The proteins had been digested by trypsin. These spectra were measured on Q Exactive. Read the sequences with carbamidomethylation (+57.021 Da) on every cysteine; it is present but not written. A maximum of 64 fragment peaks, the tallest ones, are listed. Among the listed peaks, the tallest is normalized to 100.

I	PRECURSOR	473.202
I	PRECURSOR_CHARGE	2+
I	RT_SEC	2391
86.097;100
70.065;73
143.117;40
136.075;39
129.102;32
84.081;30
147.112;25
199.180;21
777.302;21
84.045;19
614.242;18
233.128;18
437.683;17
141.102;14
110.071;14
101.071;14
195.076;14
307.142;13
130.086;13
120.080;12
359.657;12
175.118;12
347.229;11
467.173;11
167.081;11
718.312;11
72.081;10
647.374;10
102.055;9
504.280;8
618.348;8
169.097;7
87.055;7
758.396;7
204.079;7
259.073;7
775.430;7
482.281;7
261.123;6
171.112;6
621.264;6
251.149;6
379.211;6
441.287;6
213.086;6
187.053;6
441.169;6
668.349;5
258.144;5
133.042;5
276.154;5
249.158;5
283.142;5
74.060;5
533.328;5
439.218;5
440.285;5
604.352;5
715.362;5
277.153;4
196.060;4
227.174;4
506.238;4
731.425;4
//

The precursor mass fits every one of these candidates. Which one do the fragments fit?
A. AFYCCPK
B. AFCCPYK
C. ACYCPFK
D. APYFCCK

APYFCCK, candidate D. Matched b and y ions stand at 2 for A, 2 for B, 2 for C and 7 for D.

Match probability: 0.99
Annotation: P immonium = 70.065 | K-NH3 immonium = 84.081 | F immonium = 120.080 | y1-H2O = 129.102 | y1-NH3 = 130.086 | C(cam) immonium = 133.042 | Y immonium = 136.075 | a2 = 141.102 | y1 = 147.112 | b2 = 169.097 | y2 = 307.142 | y6++ = 437.683 | y3 = 467.173 | y4 = 614.242 | y5 = 777.302